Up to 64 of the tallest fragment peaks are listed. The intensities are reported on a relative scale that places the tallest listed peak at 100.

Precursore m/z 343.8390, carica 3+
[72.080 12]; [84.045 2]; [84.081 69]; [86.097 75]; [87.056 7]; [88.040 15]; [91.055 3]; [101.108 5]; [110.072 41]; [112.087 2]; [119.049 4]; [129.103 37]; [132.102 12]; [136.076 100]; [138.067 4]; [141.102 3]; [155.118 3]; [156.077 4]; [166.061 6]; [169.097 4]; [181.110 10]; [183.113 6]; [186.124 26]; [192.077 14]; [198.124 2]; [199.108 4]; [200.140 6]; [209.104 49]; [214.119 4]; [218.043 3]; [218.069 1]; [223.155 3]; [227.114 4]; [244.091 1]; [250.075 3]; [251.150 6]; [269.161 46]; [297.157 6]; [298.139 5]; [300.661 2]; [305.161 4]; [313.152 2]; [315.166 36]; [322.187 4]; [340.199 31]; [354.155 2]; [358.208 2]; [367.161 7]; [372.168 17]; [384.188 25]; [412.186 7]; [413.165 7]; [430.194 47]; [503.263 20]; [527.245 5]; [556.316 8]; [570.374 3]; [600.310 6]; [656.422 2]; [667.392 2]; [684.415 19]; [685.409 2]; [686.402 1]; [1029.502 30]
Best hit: KADDPYAHL (high, 99%)
Modifications: none
Elemental formula: C46H68N12O15
Explained intensity: 74%
Bonds covered: 7 of 8
Fragment ions:
imm(K-17) 84.081
imm(L/I) 86.097
imm(D) 88.040
a1 101.108
imm(H) 110.072
y1 132.102
imm(Y) 136.076
int. AH-28 181.110
b2-17 183.113
b2 200.140
int. AH 209.104
y2-18 251.150
y2 269.161
b3-18 297.157
b3-17 298.139
y5(2+) 300.661
b3 315.166
y3-18 322.187
y3 340.199
int. YAH 372.168
b4-18 412.186
b4-17 413.165
b4 430.194
y4 503.263
b5 527.245
y5 600.310
precursor 1029.502

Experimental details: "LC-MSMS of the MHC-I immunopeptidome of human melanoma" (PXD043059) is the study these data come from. The sample was taken from Homo sapiens. Sample details: extract: MHC class I immunoprecipitated peptides. No protease was added before measurement. Source instrument: orbitrap.